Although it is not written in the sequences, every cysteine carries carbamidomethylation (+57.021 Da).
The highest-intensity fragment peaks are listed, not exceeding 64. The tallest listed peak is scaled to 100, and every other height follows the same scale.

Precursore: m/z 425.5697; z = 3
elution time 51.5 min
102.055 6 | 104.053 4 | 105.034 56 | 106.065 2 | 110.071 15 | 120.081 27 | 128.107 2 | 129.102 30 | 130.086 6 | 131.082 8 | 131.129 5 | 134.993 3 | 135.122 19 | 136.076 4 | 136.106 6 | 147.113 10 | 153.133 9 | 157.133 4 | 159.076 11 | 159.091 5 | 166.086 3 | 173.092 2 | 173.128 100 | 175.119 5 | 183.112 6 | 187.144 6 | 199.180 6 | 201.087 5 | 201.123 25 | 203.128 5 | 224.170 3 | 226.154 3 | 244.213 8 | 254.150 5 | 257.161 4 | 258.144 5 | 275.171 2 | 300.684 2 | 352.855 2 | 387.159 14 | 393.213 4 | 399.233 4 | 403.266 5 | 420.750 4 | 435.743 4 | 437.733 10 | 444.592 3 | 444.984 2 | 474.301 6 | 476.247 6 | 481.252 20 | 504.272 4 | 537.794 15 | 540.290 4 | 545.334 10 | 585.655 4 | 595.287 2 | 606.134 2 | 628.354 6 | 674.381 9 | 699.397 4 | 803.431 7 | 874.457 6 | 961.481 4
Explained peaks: 147.113 [y1], 275.171 [y2], 403.266 [y3], 474.301 [y4], 545.334 [y5], 674.381 [y6], 803.431 [y7], 874.457 [y8], 437.733 [y8^2], 961.481 [y9], 481.252 [y9^2], 537.794 [y10^2], 201.123 [b2], 129.102 [y1-H2O], 130.086 [y1-NH3], 257.161 [y2-H2O], 258.144 [y2-NH3], 393.213 [y7-H2O^2], 183.112 [b2-H2O], 173.128 [a2], 131.082 [internal SA-CO], 159.076 [internal SA], 173.092 [internal AE-CO], 201.087 [internal AE], 399.233 [internal AAKQ], 102.055 [E immonium]
Candidate sequences:
- SLLSAEEAAKQK [secure]
Formula: C54H95N15O20
Theoretical neutral mass: 1273.6878 Da
Precursor error: -0.4 ppm
Bond coverage: 10 of 11
Protein: Staphylococcal nuclease domain-containing protein 1 (SND1, Q7KZF4)

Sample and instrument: Taxonomy: Homo sapiens. Q-Exactive Plus LC-MS/MS proteomics of cell lysate; S1-S4 are fractions or sample sets, with 'Neg' and 'Pos' probably denoting set labels. Digestion of the proteins employed trypsin. Fragmentation method: HCD.